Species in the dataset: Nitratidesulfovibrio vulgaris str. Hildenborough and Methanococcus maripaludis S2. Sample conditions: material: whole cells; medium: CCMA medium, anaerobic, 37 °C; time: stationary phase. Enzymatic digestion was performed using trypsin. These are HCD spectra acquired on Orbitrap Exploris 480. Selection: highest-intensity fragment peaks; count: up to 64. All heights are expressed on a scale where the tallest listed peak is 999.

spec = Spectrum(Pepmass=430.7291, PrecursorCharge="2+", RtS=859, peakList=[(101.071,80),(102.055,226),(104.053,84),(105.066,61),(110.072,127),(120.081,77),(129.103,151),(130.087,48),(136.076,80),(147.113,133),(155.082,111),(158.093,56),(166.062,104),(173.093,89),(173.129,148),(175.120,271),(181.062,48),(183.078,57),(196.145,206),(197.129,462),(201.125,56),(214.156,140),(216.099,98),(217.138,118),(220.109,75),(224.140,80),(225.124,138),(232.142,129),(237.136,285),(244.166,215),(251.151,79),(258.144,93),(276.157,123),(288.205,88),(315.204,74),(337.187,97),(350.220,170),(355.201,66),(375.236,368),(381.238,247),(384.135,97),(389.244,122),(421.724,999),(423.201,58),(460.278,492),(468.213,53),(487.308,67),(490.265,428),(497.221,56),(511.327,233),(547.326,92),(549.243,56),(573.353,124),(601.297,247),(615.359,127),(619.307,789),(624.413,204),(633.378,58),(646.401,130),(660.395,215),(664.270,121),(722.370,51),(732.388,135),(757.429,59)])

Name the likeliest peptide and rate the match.
QLEDSLR
Confidence: 99%
Could also be: n/a

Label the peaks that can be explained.
y1 175.120
y2 288.205
y3 375.236
y4 490.265
y5 619.307
y6 732.388
y1-17 158.093
y5-18 601.297
b2-18 224.140
b2-17 225.124
b4-18 468.213
a1 101.071
a2 214.156
precursor-18^2+ 421.724
immonium E 102.055
Another precursor seems to contribute: VHLPVAPK/2 at m/z 430.77, with y1 147.113, b2 237.136, y2 244.166, y3 315.204, b3 350.220, y5 511.327, y6 624.413